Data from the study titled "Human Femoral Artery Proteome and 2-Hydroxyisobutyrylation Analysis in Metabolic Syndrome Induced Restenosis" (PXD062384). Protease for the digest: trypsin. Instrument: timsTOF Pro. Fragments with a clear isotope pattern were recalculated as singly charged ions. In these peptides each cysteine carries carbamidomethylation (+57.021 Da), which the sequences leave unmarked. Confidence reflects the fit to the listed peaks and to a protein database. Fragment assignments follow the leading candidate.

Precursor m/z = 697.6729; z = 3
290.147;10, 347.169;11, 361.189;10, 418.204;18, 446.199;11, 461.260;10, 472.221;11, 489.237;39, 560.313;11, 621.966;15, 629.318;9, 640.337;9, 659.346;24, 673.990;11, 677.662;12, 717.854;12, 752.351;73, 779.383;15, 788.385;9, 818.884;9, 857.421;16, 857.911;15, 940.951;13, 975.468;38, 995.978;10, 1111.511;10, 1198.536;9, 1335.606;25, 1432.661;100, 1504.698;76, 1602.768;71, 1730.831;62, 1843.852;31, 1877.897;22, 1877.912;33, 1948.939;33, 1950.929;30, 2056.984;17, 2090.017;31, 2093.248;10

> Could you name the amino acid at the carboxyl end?
Arginine, i.e. R.

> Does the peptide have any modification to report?
Negative.

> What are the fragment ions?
{"290.147": "y2", "418.204": "y3", "788.385": "y7", "1111.511": "y10", "1198.536": "y11", "1335.606": "y12", "1730.831": "y16", "1877.897": "y17", "1948.939": "y18", "673.990": "y19^3+", "361.189": "b4", "489.237": "b5", "659.346": "b7", "1432.661": "b14", "752.351": "b15^2+", "1602.768": "b16", "472.221": "b5-17", "347.169": "int AFQ"}

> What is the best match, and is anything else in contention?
{"AAAFQVAPHSHGEEAVAQDR": "firm"}